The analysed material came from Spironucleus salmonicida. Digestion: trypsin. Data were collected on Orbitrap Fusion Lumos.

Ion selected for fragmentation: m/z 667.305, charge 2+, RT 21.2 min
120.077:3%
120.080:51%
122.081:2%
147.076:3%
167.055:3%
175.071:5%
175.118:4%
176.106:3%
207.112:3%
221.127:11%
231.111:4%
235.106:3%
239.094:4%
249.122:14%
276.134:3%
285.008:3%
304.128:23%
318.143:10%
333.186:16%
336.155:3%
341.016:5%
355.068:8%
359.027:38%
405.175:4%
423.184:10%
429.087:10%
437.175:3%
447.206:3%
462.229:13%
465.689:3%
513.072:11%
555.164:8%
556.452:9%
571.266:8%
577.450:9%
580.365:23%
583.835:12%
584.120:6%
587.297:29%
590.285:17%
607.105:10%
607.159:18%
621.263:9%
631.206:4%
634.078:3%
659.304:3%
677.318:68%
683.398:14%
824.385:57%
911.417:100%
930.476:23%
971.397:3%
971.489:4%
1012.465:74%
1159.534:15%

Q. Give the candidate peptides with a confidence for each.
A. SSFTSFSQEGTR - 99%

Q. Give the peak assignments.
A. 911.42 = y8, 1012.47 = y9, 677.32 = y6, 824.39 = y7, 120.08 = immonium F, 304.13 = b3-H2O, 590.29 = y5, 333.19 = y3, 1159.53 = y10, 249.12 = int. FT, 462.23 = y4, 221.13 = int. FT-CO, 318.14 = int. SFT-H2O, 423.18 = b4, 571.27 = y10-H2O(2+), 175.07 = b2, 175.12 = y1, 231.11 = int. FT-H2O, 405.18 = b4-H2O, 207.11 = int. SF-CO, 659.30 = y6-H2O, 447.21 = y8-H2O(2+), 235.11 = int. SF, 336.16 = int. SFT, 147.08 = a2

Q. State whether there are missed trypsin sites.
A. None were missed.

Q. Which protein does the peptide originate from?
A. Uncharacterized protein (SS50377_15364, V6LVC1), residues 284 to 295.